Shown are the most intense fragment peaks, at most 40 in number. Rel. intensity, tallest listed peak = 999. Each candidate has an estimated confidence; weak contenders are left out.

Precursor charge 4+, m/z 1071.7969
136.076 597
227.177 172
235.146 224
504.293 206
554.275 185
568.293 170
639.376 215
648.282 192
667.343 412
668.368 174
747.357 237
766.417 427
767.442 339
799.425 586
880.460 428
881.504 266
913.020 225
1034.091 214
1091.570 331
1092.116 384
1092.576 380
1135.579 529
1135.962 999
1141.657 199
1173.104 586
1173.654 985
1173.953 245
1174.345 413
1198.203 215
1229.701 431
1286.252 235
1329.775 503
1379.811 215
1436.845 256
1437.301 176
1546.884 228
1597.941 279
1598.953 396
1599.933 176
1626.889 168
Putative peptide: VYGSFLVNPESGYNVSLLYDLENLPASKDSIVHQAGM(+15.99)LK, uncertain
Assigned peaks:
136.076 597 imm Y
227.177 172 ?
235.146 224 a2
504.293 206 ?
554.275 185 ?
568.293 170 ?
639.376 215 ?
648.282 192 ?
667.343 412 b6
668.368 174 ?
747.357 237 ?
766.417 427 b7
767.442 339 ?
799.425 586 y15^2+
880.460 428 b8
881.504 266 ?
913.020 225 ?
1034.091 214 ?
1091.570 331 y20^2+
1092.116 384 ?
1092.576 380 ?
1135.579 529 y31^3+
1135.962 999 ?
1141.657 199 ?
1173.104 586 y21^2+
1173.654 985 ?
1173.953 245 ?
1174.345 413 ?
1198.203 215 ?
1229.701 431 ?
1286.252 235 ?
1329.775 503 ?
1379.811 215 ?
1436.845 256 ?
1437.301 176 ?
1546.884 228 ?
1597.941 279 ?
1598.953 396 ?
1599.933 176 ?
1626.889 168 ?

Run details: Material from Homo sapiens was analysed. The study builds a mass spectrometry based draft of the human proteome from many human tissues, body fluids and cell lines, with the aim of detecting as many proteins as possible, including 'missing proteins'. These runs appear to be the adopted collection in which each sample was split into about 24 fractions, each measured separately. Digested with trypsin. Fragmented using HCD.